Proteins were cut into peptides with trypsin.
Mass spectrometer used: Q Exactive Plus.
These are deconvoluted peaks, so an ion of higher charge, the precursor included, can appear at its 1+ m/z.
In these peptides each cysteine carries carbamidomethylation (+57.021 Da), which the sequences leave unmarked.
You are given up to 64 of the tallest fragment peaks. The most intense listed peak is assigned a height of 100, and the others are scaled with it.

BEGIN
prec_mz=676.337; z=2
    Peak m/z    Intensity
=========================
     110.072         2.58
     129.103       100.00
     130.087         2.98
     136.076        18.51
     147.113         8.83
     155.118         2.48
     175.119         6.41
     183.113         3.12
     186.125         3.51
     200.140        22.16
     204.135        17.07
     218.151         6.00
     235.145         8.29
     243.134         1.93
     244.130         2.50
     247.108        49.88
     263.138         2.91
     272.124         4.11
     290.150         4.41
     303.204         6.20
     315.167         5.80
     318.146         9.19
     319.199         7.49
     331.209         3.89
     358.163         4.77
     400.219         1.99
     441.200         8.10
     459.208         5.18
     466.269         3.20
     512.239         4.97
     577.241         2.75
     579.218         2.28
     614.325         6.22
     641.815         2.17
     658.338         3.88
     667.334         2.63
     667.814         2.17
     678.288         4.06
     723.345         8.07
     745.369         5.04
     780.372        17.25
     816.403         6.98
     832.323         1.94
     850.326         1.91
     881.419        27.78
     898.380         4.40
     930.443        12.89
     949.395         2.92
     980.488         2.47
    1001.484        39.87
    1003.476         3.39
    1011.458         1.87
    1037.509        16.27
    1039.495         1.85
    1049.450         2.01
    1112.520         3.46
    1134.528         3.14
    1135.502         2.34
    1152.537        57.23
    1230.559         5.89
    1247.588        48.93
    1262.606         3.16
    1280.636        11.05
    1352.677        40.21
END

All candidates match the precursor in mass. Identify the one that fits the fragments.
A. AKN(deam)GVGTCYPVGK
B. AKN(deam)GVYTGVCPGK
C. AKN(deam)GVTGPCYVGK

Selected: C, AKN(deam)GVTGPCYVGK. The b and y ion matches total 11 for A, 9 for B and 13 for C.

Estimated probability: 99%
What each peak is:
  147.11 y1
  204.14 y2
  303.20 y3
  466.27 y4
  723.35 y6
  780.37 y7
  881.42 y8
  980.49 y9
  1037.51 y10
  1152.54 y11
  1280.64 y12
  200.14 b2
  315.17 b3
  129.10 y1-18
  130.09 y1-17
  186.13 y2-18
  1134.53 y11-18
  1135.50 y11-17
  183.11 b2-17
  667.33 precursor-18^2
  272.12 int. N(deam)GV
  400.22 int. KN(deam)GV
  577.24 int. PCYVG
  136.08 Imm-Y